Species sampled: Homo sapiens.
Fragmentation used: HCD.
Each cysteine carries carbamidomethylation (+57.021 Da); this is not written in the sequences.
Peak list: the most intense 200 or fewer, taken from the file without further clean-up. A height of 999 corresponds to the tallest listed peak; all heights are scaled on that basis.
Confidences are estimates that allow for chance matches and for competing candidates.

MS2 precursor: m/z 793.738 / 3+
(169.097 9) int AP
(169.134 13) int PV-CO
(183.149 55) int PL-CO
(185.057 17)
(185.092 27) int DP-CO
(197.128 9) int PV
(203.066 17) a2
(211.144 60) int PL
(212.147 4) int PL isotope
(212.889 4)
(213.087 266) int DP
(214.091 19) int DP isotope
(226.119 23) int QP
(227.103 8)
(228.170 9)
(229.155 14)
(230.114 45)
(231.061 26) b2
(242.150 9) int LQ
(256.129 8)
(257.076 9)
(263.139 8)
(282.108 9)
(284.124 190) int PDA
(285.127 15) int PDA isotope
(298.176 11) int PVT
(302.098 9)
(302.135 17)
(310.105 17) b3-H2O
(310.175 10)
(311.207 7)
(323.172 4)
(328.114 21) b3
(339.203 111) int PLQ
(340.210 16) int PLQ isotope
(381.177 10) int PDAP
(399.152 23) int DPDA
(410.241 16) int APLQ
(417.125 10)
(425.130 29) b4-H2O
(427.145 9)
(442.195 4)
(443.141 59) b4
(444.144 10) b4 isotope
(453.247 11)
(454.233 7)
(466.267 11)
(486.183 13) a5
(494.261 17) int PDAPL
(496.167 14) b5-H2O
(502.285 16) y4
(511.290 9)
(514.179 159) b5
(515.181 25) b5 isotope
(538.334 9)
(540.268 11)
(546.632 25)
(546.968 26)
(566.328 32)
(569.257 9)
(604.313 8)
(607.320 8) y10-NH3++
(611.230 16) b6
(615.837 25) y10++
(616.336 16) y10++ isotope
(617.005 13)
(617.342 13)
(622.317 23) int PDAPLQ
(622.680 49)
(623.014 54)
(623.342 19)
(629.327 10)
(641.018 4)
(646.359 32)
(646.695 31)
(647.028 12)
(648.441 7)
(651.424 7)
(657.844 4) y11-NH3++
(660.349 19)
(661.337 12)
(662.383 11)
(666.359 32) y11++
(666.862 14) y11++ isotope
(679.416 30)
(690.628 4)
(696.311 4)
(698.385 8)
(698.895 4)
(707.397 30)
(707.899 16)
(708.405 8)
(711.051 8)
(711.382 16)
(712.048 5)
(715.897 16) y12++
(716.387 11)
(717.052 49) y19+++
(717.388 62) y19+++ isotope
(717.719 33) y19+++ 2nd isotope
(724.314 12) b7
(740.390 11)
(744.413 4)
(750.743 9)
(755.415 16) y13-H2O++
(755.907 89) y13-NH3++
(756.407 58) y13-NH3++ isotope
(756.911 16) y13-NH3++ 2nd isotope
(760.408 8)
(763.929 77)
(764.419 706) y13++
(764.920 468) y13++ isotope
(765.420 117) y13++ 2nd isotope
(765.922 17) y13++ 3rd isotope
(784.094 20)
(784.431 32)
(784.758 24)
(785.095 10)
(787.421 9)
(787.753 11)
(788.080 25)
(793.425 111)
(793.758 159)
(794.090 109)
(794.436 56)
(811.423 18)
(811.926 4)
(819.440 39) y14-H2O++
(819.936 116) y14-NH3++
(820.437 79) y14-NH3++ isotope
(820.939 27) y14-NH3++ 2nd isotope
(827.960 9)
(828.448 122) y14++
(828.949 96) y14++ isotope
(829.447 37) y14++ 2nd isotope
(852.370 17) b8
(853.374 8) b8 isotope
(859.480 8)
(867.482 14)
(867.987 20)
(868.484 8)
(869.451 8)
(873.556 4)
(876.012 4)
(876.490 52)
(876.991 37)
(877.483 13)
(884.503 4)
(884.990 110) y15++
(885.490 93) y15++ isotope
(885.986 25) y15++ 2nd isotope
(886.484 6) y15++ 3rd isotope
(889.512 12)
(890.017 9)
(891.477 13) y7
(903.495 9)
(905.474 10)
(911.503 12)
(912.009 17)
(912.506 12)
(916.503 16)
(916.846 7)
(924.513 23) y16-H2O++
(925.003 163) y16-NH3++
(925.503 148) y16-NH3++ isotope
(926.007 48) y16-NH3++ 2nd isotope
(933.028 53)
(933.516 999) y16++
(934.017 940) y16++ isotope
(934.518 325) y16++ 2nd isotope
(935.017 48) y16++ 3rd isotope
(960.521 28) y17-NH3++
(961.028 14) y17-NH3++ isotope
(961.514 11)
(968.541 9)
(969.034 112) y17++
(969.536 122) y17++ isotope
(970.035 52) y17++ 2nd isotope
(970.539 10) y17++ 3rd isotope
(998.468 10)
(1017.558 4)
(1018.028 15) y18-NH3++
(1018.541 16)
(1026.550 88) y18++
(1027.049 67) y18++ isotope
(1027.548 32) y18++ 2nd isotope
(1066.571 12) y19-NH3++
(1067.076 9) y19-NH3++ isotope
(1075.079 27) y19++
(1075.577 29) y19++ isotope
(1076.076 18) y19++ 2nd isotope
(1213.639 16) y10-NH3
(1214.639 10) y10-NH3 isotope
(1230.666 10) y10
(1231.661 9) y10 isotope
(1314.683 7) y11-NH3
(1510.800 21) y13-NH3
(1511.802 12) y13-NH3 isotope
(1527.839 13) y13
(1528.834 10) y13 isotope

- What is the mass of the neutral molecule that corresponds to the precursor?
  2378.192 Da, the result of (m/z minus 1.00728) times 3.

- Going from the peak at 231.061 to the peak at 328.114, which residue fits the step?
  The gap equals 97.053 and corresponds to proline (P), which has a residue mass of 97.053.

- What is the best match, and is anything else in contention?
  DDPDAPLQPVTPLQ(deam)LFEGRRN 0.95